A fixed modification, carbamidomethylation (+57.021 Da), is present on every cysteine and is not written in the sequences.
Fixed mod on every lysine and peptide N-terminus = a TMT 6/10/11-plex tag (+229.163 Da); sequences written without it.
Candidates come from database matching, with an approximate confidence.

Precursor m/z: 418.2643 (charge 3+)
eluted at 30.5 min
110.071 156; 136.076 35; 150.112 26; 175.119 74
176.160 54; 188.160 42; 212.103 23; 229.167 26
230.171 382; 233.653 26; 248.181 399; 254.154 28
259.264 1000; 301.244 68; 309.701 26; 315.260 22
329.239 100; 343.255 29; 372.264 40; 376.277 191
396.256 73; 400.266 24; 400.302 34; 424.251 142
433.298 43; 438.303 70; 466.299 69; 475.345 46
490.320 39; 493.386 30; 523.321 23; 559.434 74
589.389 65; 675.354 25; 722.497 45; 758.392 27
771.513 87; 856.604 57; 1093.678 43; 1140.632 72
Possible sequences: {"VHTPNVK": "very high, 98%"}
Mods: only the fixed ones
Molecular formula: C51[13C]8H99N13[15N]2O14
Monoisotopic mass: 1251.7705 Da
Mass error: +0.5 ppm
Share of listed intensity explained: 31%
Bonds covered: 5 of 6
From protein: Proline--tRNA ligase (proS, O31755)
Position in protein: 255-261
Taxon: Bacillus subtilis
Residues whose order the peaks leave open: T3-P4
Assigned peaks: 376.277 y1, 475.345 y2, 589.389 y3, 329.239 b1, 466.299 b2, 233.653 b2 2+, 301.244 a1, 438.303 a2, 110.071 imm. H, 230.171 intact tag

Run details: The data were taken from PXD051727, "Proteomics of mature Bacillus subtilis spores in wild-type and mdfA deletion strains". Sample species: Bacillus subtilis PY79. Recorded for this sample: strain: PY79; material: mature spores; extract: high pH reversed-phase peptide fraction; fraction: 7. The peptides result from digestion with trypsin. Measured on Orbitrap Fusion.